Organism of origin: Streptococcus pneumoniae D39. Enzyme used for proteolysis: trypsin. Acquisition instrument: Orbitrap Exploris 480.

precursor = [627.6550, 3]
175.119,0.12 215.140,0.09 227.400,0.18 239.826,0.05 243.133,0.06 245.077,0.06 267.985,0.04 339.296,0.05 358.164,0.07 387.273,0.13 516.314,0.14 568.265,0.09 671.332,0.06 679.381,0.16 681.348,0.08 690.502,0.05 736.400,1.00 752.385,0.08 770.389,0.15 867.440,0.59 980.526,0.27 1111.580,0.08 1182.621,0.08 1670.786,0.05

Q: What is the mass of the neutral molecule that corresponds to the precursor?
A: 1879.943 Da, calculated as (m/z − 1.00728) × 3.

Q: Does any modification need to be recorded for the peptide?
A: Nope.

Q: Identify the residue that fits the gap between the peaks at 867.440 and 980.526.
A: Between the peaks lies a gap of 113.086, matching leucine or isoleucine (L/I), for which the residue mass is 113.084.

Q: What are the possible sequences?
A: ELVDEIAMLMGYEVLR (confident)

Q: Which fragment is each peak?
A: {"y6+": 736.400, "y7+": 867.440, "y8+": 980.526, "y5+": 679.381, "b7+": 770.389, "y4+": 516.314, "y3+": 387.273, "y1+": 175.119, "b5-H2O+": 568.265, "a2+": 215.140, "b7-H2O+": 752.385, "b6-H2O+": 681.348, "int DEI": 358.164, "int DE": 245.077, "b2+": 243.133}

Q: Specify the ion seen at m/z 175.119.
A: That peak, m/z 175.119, is y1+: the last residue (R), charge 1+.

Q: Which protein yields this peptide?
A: Uracil phosphoribosyltransferase (upp, Q97RQ3), residues 31 to 46.

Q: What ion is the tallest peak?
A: What appears at m/z 736.400 is y6+, namely the last 6 residues (GYEVLR), charge 1+.

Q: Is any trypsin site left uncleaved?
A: It has none.